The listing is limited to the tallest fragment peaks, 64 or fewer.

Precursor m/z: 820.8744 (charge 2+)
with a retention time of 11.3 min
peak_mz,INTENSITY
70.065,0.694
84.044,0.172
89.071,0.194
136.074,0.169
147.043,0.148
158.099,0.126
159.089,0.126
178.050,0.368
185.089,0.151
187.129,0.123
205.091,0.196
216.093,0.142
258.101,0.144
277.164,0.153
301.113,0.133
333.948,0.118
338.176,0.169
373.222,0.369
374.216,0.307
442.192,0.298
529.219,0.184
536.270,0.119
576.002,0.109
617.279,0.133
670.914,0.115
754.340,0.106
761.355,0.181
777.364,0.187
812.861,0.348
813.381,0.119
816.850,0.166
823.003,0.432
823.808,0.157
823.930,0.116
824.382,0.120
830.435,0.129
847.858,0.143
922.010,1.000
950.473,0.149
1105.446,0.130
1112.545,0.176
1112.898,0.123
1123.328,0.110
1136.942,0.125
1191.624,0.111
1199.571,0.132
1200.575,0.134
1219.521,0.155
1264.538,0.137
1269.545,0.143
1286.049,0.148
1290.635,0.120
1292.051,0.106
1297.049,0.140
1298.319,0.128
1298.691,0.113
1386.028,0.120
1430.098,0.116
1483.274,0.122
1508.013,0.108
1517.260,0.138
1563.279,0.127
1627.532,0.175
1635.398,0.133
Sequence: SPEQSYQGDLYPTR, probability 35%; alternatively something else, probability 65%
What each peak is: imm P 70.065, y_3 373.222, b_4 442.192, y_13^2 777.364, b_5 529.219, y_9 1112.545, imm E-H2O 84.044, imm Y 136.074, b_2 185.089, y_10 iso1 1200.575, int QGD 301.113, y_10 1199.571

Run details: The sample analysed here came from Sus scrofa domesticus. Sample details: strain: Large White x Landrace crossbred sows; time: day 6 after onset of estrus or insemination; method: Agilent 6550 Q-TOF, reversed-phase C18, positive ESI, auto MS/MS. The protease used was trypsin. Fragmentation was carried out by CID.